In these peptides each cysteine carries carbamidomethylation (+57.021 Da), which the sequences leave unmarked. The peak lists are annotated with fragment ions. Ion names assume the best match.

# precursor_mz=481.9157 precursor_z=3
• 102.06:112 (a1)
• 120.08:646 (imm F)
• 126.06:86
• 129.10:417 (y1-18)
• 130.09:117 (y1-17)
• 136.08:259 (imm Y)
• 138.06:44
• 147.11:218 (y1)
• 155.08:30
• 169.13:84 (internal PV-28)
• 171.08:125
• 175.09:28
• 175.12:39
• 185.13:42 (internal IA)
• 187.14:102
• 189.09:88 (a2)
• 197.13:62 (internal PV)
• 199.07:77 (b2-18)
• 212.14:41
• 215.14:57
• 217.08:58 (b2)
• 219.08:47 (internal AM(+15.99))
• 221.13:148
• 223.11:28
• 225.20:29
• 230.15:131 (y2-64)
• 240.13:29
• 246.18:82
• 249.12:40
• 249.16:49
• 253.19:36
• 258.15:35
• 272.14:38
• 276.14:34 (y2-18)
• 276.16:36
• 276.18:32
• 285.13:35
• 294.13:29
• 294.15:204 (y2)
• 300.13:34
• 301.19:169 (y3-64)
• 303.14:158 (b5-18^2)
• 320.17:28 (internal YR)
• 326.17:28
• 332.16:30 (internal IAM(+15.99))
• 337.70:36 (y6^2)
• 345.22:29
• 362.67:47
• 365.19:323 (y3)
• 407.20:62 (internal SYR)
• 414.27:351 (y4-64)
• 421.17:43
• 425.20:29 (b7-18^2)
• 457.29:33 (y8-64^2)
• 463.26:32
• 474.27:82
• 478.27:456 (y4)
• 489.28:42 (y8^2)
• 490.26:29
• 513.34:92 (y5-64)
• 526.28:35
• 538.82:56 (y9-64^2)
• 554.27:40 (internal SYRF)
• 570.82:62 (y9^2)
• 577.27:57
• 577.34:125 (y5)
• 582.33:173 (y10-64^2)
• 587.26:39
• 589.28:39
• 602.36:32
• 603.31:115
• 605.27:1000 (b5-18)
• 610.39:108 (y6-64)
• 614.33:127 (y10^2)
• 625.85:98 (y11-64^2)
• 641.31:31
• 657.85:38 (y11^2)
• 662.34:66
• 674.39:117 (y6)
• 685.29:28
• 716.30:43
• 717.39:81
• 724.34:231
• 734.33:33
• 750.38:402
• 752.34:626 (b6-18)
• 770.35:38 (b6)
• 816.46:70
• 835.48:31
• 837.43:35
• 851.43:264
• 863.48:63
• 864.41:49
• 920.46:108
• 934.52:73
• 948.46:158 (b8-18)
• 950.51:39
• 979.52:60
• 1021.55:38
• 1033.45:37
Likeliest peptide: ESSYRFPVIAM(+15.99)K [0.99]
Molecular formula: C65H102N16O19S
Monoisotopic mass: 1442.7228 Da
Share of listed intensity explained: 66%
Bonds covered: 10 of 11
Precursor neutral mass: 1442.725 Da

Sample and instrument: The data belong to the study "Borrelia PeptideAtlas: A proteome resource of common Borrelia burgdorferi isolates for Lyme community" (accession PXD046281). Taxon: Borreliella burgdorferi. Conditions of this sample: run type: fraction series; strain: B31-5A4; extract: total proteome, high pH reversed-phase fractionation; fraction: fraction 11.